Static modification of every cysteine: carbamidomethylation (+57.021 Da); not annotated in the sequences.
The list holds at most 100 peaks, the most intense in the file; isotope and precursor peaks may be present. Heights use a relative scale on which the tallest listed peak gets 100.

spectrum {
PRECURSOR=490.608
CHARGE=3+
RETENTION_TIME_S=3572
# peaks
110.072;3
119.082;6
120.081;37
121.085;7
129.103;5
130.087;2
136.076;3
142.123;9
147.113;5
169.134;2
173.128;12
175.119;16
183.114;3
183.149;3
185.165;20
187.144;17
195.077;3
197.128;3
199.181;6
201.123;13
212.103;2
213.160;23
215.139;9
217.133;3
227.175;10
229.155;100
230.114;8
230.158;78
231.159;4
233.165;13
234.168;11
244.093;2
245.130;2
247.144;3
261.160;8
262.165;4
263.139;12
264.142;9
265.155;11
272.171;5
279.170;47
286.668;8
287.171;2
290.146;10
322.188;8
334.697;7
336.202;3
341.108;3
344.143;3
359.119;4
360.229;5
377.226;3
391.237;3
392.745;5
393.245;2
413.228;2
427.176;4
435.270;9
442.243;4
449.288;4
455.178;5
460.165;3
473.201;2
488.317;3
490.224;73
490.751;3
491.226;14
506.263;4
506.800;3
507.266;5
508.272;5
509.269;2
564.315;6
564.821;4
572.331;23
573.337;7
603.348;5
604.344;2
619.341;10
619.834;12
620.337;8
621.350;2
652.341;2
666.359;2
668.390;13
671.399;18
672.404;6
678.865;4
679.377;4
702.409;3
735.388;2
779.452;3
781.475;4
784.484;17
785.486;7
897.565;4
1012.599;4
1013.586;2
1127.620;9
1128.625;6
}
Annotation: {"175.12": "y1 +R", "322.19": "y2 +F", "435.27": "y3 +I", "572.33": "y4 +H", "286.67": "y4++", "671.40": "y5 +V", "336.20": "y5++", "784.48": "y6 +L", "392.75": "y6++", "897.57": "y7 +I", "449.29": "y7++", "1012.60": "y8 +N(deam)", "506.80": "y8++", "1127.62": "y9 +D", "564.32": "y9++", "678.87": "y11++ +TQ", "215.14": "b2 +IT", "619.34": "y10-H2O++", "619.83": "y10-NH3++", "197.13": "b2-H2O", "509.27": "b9-H2O++", "187.14": "a2", "344.14": "internal DN(deam)I", "359.12": "internal QDN(deam)", "460.17": "internal TQDN(deam)", "110.07": "imm. H", "120.08": "imm. F", "121.09": "imm. F iso1", "287.17": "y4++ iso1", "393.25": "y6++ iso1", "564.82": "y9++ iso1", "573.34": "y4 iso1", "620.34": "y10-NH3++ iso1", "672.40": "y5 iso1", "785.49": "y6 iso1", "1128.63": "y9 iso1"}
Best match: ITQDN(deam)ILVHIFR
Certainty: 0.99
Next best: n/a
Elemental formula: C67H108N18O19; Theoretical neutral mass: 1468.8038 Da; Bonds covered: 11 of 11; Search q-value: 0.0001; From protein: Uncharacterized protein (PSYICH_LOCUS2143, A0A9P0CI49); Location: 97-108

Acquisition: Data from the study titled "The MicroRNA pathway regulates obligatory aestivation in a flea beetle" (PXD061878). The sample comes from Psylliodes chrysocephalus. The proteins underwent trypsin digestion. Which instrument and fragmentation? Q Exactive and HCD.